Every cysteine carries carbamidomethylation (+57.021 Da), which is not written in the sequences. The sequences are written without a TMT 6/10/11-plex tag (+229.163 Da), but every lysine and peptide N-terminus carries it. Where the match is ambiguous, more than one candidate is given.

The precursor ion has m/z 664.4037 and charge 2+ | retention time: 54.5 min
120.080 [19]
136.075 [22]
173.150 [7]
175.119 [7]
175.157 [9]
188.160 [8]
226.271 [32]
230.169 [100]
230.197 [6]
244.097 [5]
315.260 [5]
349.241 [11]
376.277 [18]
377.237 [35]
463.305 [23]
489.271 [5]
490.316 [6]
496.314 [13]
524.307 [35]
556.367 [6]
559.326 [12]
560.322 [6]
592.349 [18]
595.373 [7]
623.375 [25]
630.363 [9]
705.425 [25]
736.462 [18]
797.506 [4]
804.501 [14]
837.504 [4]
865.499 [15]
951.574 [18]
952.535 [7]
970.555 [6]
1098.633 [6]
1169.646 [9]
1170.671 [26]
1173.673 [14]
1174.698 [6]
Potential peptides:
1. FFVLESK | 99%
Elemental formula: C59[13C]8H104N10[15N]2O15; Monoisotopic mass: 1326.7953 Da; Precursor error: -1.9 ppm; Intensity explained: 66%; Bonds covered: 6 of 6; Order taken from the database: none
What each peak is: 120.080 = imm. F, 230.169 = intact tag, 349.241 = a1, 376.277 = y1, 377.237 = b1, 463.305 = y2, 489.271 = int(FVLE), 496.314 = a2, 524.307 = b2, 592.349 = y3, 595.373 = a3, 623.375 = b3, 705.425 = y4, 736.462 = b4, 804.501 = y5, 837.504 = a5, 865.499 = b5, 951.574 = y6, 952.535 = b6

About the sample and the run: The material is from Homo sapiens. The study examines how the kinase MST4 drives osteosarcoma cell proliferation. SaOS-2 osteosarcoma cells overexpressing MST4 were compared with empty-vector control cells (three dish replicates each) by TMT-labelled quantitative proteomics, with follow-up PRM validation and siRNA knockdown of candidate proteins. Sample conditions: strain: SaOS-2; material: osteosarcoma cells; tmt mix: MST4 overexpression and empty vector control, three replicates each. Protein cleavage by trypsin. Instrument = Orbitrap Fusion; fragmentation = HCD.